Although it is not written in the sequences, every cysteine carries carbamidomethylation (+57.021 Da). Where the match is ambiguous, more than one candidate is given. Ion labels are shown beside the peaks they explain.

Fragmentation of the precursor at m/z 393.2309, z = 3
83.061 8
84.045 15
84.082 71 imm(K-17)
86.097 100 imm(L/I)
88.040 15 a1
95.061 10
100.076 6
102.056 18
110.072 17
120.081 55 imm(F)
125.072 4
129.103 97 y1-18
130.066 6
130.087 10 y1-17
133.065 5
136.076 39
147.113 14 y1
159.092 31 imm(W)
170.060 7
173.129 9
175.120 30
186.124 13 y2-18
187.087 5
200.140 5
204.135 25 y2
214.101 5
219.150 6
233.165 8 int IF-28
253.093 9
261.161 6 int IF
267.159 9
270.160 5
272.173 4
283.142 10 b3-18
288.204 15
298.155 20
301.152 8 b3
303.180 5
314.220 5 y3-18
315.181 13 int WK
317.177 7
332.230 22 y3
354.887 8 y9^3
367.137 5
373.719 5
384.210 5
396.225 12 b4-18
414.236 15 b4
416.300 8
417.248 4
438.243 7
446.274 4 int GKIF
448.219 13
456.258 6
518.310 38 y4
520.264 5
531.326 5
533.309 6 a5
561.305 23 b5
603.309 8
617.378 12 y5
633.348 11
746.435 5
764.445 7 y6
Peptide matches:
  DGKIFVWKGK (near certain, 99%)
Mods: none
Matched intensity: 64%
Bonds covered: 8 of 9
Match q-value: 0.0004
Residues the ladder does not order: G2-K3

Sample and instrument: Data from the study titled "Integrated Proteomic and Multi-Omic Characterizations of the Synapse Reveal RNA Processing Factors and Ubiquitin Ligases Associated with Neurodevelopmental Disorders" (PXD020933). Organisms in this study: Homo sapiens and Mus musculus. Sample details: material: cortex; genotype: wild type; treatment: immunoprecipitation with anti-CUL3; time: adult; extract: immunoprecipitate. The digest was prepared with trypsin. Instrument and fragmentation method: Q Exactive, HCD.